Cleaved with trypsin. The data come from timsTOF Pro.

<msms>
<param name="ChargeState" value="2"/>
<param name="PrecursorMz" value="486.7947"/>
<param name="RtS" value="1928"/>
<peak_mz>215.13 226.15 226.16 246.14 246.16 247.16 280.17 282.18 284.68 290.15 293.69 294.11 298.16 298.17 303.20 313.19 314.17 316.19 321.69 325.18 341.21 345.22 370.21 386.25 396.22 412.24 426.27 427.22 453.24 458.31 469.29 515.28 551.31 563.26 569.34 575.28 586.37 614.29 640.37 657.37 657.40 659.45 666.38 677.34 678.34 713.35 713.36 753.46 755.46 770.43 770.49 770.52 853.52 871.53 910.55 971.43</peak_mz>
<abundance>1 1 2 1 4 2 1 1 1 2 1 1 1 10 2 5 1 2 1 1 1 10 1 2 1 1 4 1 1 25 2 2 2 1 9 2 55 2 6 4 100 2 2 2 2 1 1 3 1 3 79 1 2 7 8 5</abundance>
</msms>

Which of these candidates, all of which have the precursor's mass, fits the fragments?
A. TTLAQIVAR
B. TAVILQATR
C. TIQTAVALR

The peptide is TTLAQIVAR (A). b and y ions matched in the spectrum: 10 for A, 1 for B and 3 for C.

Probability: 0.99
Peak annotations: 246.16 = y2 | 345.22 = y3 | 458.31 = y4 | 586.37 = y5 | 293.69 = y5 2+ | 657.40 = y6 | 770.49 = y7 | 871.53 = y8 | 316.19 = b3 | 515.28 = b5 | 569.34 = y5-NH3 | 640.37 = y6-NH3 | 753.46 = y7-NH3 | 853.52 = y8-H2O | 298.17 = b3-H2O | 313.19 = int. LAQ | 426.27 = int. LAQI